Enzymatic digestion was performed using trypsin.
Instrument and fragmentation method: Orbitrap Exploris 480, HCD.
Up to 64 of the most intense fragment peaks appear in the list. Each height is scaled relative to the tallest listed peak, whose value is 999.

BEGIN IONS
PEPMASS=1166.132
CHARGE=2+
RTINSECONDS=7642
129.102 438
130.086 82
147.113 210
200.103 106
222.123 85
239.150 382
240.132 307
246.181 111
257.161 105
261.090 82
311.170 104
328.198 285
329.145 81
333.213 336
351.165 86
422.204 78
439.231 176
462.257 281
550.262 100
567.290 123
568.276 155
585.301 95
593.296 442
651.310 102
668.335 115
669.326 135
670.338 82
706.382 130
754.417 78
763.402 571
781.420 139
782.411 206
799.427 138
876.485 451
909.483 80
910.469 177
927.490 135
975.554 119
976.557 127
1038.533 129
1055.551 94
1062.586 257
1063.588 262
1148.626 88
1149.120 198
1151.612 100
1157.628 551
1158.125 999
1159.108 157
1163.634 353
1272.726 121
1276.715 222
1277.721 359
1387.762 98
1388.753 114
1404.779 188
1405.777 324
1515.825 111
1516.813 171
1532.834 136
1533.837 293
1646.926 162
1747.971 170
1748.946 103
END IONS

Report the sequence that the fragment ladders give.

The precursor, m/z 1166.132 with charge state 2+, has neutral mass 2330.249 Da.

For the y series, read from the C-terminus and start from water plus a proton (19.018):
y1 147.113: +128.095 = K
y2 246.181: +99.068 = V
y3 333.213: +87.032 = S
y4 462.257: +129.044 = E
y5 593.296: +131.039 = M
y6 706.382: +113.086 = L/I
y7 763.402: +57.020 = G
y8 876.485: +113.083 = L/I
y9 975.554: +99.069 = V
y10 1062.586: +87.032 = S
y11 1163.634: +101.048 = T
y12 1276.715: +113.081 = L/I
y13 1404.779: +128.064 = Q
y14 1532.834: +128.055 = Q
From the end of the y ladder to the whole peptide (MH+): 798.42 = a gap of unknown composition

b ions, from the N-terminus, starting at a proton (1.007):
b2 257.161: +256.154 = perhaps K + Q (order unknown)
b3 328.198: +71.037 = A
b5 585.301: +257.103 = perhaps A + W, or C(+57.02) + P, or E + Q (order unknown)
b7 799.427: +214.126 = perhaps L/I + T (order unknown)
b8 927.490: +128.063 = Q
b9 1055.551: +128.061 = Q

Together the steps give {256.154}A{257.103}{214.126}QQLTSVLGLMESVK, with each open stretch written as its mass. L = Leu or Ile.

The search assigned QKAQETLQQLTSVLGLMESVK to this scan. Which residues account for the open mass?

256.154 Da is QK, whose residues add up to 256.154.
257.103 Da is QE, whose residues add up to 257.101.
214.126 Da is TL, whose residues add up to 214.132.
Calculated mass 2330.252 Da; observed 2330.249 Da.

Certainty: near certain
Annotated peaks: 129.102: y1-H2O; 130.086: y1-NH3; 147.113: y1; 200.103: int AQ; 239.150: b2-H2O; 240.132: b2-NH3; 246.181: y2; 257.161: b2; 261.090: int ME; 311.170: b3-NH3; 328.198: b3; 329.145: int AQE; 333.213: y3; 439.231: b4-NH3; 462.257: y4; 567.290: b5-H2O; 568.276: b5-NH3; 585.301: b5; 593.296: y5; 668.335: b6-H2O; 669.326: b6-NH3; 706.382: y6; 763.402: y7; 781.420: b7-H2O; 782.411: b7-NH3; 799.427: b7; 876.485: y8; 909.483: b8-H2O; 910.469: b8-NH3; 927.490: b8; 975.554: y9; 976.557: y9 13C; 1055.551: b9; 1062.586: y10; 1063.588: y10 13C; 1151.612: b10-NH3; 1157.628: parent-NH3^2; 1158.125: parent-NH3^2 13C; 1163.634: y11; 1276.715: y12; 1387.762: y13-NH3; 1388.753: y13-NH3 13C; 1404.779: y13; 1532.834: y14